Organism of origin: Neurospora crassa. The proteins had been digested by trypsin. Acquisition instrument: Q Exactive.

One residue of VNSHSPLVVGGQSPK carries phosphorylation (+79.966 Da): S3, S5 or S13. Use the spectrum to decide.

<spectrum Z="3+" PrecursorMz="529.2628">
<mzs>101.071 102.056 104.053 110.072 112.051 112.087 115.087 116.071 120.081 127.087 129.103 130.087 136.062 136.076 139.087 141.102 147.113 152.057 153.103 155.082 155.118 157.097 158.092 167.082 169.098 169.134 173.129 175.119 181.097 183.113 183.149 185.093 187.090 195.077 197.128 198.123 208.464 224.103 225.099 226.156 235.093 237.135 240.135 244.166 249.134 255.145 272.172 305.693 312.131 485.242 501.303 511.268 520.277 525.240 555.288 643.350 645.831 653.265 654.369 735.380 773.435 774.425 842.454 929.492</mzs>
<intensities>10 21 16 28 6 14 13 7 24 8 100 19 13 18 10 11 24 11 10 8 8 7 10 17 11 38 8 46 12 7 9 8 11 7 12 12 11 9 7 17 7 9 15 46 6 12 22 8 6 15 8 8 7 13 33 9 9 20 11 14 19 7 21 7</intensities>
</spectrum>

S13 is the modified position, so the peptide reads VNSHSPLVVGGQS[Phospho]PK. S13 fits b5 at 525.240, y6 at 653.265 and b7 at 735.380; the alternative, S5, fails to. Fits S13, not S3: b5 at 525.240, y6 at 653.265 and b7 at 735.380.

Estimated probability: 0.99
Annotated peaks:
- imm. Q, 101.07
- imm. H, 110.07
- y1-H2O, 129.10
- y1-NH3, 130.09
- y1, 147.11
- y3-H3PO4²⁺, 157.10
- y2-H2O, 226.16
- y2, 244.17
- internal-SHS, 312.13
- b5, 525.24
- y6-H3PO4, 555.29
- y6, 653.27
- b7, 735.38